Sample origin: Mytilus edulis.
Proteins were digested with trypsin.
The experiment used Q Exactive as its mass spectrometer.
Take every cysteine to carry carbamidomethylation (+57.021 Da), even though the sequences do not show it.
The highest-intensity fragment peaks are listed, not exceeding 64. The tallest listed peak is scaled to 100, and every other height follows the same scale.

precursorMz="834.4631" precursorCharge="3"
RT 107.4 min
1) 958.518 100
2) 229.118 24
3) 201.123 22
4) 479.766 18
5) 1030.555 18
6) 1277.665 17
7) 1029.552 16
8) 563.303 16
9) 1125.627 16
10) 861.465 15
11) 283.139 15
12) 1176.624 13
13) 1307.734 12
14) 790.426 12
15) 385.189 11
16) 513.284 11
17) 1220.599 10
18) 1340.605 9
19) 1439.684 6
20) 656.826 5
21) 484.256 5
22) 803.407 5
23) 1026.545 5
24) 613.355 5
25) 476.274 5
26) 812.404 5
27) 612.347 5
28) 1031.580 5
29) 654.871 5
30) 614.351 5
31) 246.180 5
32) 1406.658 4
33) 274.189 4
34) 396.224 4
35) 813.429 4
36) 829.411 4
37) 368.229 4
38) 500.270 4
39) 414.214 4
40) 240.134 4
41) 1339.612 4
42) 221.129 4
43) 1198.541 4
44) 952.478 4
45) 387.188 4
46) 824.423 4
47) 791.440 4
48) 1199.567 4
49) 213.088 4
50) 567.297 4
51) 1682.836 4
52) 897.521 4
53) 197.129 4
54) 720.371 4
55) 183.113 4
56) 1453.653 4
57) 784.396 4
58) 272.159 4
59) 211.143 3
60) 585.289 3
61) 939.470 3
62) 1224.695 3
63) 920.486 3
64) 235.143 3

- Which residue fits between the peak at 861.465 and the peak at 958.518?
  The two peaks differ by 97.053; this matches proline (P), residue mass 97.053.

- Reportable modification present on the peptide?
  The answer is no.

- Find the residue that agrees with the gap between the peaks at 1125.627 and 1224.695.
  Subtraction gives 99.068, which matches the residue mass of valine (V) (99.068).

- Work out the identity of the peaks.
  246.180 → y2 +VK
476.274 → y4 +TE
563.303 → y5 +S
790.426 → y7 +NI
861.465 → y8 +A
958.518 → y9 +P
479.766 → y9^2+
1029.552 → y10 +A
1176.624 → y11 +F
1277.665 → y12 +T
229.118 → b2 +VE
387.188 → b4 +TG
500.270 → b5 +I
613.355 → b6 +I
1125.627 → b11
1224.695 → b12 +V
1307.734 → b13-H2O
654.871 → b13-NH3^2+
201.123 → a2
240.134 → internal APA
272.159 → internal TGI
283.139 → internal PAN
385.189 → internal PGMV
396.224 → internal PANI
414.214 → internal KPGM
484.256 → internal PGMVV
1030.555 → y10 M+1

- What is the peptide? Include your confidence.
  VETGIIKPGMVVTFAPANISTEVK
Estimated confidence: 99%

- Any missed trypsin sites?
  None present.

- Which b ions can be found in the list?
  b2, b4, b5, b6, b11 and b12.

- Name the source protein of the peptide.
  EEF1A (MEDL_61989, A0A8S3V6L0), residues 544 to 567; number of other genes with the same peptide: 10.